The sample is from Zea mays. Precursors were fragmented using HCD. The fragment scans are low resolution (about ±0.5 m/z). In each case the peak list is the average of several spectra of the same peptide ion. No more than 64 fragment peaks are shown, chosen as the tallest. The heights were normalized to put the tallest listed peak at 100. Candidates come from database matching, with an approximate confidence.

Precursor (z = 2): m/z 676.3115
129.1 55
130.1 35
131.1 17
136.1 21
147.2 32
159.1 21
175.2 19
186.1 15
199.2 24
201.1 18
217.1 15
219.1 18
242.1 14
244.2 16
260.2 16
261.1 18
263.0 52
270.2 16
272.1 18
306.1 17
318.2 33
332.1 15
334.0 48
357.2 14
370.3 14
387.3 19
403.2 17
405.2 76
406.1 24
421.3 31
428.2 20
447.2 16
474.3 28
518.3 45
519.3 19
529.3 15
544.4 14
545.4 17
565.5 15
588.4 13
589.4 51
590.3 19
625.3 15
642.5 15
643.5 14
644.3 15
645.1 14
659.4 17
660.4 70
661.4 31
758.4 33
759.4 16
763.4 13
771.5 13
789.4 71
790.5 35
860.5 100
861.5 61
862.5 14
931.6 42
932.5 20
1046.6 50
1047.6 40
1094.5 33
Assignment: SAM(+15.99)DAAEAALSGNK (99%)
Calculated monoisotopic mass: 1350.6085 Da
Bond coverage: 12 of 13
Order taken from the database: S1-A2
Fragment assignments: 147.2 = y1, 261.1 = y2, 318.2 = y3, 405.2 = y4, 518.3 = y5, 589.4 = y6, 660.4 = y7, 789.4 = y8, 860.5 = y9, 931.6 = y10, 1046.6 = y11, 159.1 = b2, 306.1 = b3, 421.3 = b4, 763.4 = b8, 129.1 = y1-H2O, 244.2 = y2-NH3, 387.3 = y4-H2O, 403.2 = b4-H2O, 406.1 = y4 M+1, 519.3 = y5 M+1, 590.3 = y6 M+1, 661.4 = y7 M+1, 790.5 = y8 M+1, 861.5 = y9 M+1, 932.5 = y10 M+1, 1047.6 = y11 M+1